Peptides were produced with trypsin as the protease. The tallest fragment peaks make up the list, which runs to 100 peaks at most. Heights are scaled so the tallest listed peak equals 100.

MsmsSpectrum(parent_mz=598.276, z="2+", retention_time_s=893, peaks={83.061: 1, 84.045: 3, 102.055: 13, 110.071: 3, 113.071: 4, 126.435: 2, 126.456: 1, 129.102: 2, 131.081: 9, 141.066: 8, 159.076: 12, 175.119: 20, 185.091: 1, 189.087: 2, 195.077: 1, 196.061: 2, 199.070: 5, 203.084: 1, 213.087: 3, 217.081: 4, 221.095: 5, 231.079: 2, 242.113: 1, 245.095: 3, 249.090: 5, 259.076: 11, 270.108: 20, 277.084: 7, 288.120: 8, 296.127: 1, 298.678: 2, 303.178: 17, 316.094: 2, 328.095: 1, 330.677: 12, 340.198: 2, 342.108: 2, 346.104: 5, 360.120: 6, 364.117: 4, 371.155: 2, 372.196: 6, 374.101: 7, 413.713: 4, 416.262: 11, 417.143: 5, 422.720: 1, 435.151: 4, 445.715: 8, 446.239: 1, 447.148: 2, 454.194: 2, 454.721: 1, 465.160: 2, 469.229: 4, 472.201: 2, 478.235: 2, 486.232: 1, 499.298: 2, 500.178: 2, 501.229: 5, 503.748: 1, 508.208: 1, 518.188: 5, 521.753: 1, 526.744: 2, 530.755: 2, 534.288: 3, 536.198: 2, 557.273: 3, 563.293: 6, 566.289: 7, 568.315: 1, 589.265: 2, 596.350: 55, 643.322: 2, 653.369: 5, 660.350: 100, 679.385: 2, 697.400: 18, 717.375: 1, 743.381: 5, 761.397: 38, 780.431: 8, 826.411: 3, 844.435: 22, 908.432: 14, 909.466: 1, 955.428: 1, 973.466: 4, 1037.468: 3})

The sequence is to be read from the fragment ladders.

With m/z 598.276 and charge 2+, the precursor has a neutral mass of 1194.537 Da.

The y series goes from the C-terminus, and its starting value is water plus a proton (19.018):
y1 175.119: +156.101 = R
y2 303.178: +128.059 = Q
y3 416.262: +113.084 = L/I
y4 563.293: +147.031 = M(+15.99)
y5 660.350: +97.057 = P
y6 761.397: +101.047 = T
y7 908.432: +147.035 = M(+15.99)
y8 1037.468: +129.036 = E
Last y ion to MH+: 158.08 = a gap that fits A + S, or G + T (order open)

We read the b series from the N-terminus, starting from a proton (1.007):
b2 159.076: +158.069 = a gap that fits A + S, or G + T (order open)
b3 288.120: +129.044 = E
b4 435.151: +147.031 = M(+15.99)
b5 536.198: +101.047 = T

So far the sequence reads [158.069]EM(+15.99)TPM(+15.99)LQR, with masses in place of the unread parts. Mass does not tell L from I, so L stands for either.

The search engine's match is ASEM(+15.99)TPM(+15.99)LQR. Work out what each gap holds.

158.069 Da is AS, whose residues add up to 158.069.
The whole peptide comes to 1194.537 Da, against 1194.537 measured.

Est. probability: 99%
Peaks accounted for:
175.119 → y1
303.178 → y2
416.262 → y3
563.293 → y4
660.350 → y5
330.677 → y5^2
761.397 → y6
908.432 → y7
454.721 → y7^2
1037.468 → y8
159.076 → b2
288.120 → b3
435.151 → b4
536.198 → b5
499.298 → y4-CH4SO
596.350 → y5-CH4SO
643.322 → y5-NH3
298.678 → y5-CH4SO^2
697.400 → y6-CH4SO
743.381 → y6-H2O
372.196 → y6-H2O^2
844.435 → y7-CH4SO
422.720 → y7-CH4SO^2
445.715 → y7-H2O^2
141.066 → b2-H2O
270.108 → b3-H2O
371.155 → b4-CH4SO
417.143 → b4-H2O
472.201 → b5-CH4SO
518.188 → b5-H2O
131.081 → a2
508.208 → a5
589.265 → precursor-H2O^2
189.087 → int(SE-CO)
199.070 → int(SE-H2O)
217.081 → int(SE)
221.095 → int(M(+15.99)T-CO)
231.079 → int(M(+15.99)T-H2O)
245.095 → int(PM(+15.99))
249.090 → int(M(+15.99)T)
259.076 → int(EM(+15.99)-H2O)
277.084 → int(EM(+15.99))
346.104 → int(SEM(+15.99)-H2O)
364.117 → int(SEM(+15.99))
84.045 → imm E-H2O
102.055 → imm E